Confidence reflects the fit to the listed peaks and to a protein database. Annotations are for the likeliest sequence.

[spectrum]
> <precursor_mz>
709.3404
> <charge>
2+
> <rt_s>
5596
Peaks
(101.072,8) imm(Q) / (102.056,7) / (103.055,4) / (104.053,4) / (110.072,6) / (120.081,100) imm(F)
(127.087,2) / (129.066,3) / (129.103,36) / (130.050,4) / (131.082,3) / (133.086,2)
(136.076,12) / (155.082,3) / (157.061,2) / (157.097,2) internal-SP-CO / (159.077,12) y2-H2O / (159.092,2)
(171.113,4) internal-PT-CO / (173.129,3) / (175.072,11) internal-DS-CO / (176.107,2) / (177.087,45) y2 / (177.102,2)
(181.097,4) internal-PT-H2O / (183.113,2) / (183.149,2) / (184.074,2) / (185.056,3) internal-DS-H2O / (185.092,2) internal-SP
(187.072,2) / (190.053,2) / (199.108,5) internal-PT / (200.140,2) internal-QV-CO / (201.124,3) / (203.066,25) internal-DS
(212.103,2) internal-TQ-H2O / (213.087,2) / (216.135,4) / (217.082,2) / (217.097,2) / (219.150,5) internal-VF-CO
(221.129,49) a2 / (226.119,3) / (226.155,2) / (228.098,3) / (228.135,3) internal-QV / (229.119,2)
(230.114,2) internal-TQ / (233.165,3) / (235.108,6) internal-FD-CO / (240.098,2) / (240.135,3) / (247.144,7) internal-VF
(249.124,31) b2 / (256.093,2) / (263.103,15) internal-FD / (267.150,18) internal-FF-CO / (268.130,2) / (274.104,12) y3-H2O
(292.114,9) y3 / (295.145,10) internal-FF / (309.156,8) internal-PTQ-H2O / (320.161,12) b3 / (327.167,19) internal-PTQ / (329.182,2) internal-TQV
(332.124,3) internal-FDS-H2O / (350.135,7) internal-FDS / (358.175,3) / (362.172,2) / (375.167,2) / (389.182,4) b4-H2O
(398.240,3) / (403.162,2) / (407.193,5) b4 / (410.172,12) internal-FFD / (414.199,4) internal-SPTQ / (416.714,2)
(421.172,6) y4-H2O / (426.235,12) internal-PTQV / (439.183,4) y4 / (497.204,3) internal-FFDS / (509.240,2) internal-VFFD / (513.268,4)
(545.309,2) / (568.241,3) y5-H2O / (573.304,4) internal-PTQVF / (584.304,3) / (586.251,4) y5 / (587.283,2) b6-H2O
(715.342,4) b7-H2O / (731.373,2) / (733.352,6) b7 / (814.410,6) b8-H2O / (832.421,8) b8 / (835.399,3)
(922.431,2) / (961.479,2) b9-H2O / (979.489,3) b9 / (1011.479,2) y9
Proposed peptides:
- TFASPTQVFFDSA: 99%
Modified residues: none | Precursor mass error: +7.1 ppm | Intensity explained: 76% | Cleavages seen: 8 of 12 | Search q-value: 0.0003 | From protein: ATP synthase F(1) complex subunit delta, mitochondrial (Atp5f1d, Q9D3D9) | Protein positions: 41-53

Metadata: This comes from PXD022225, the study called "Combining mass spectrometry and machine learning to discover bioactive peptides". The material is from Mus musculus. Sample conditions: material: brain; strain: C57BL/KS; genotype: Lepr db/+; health: lean control; time: age 15 weeks. Measurement was carried out with no protease digestion. These are HCD spectra.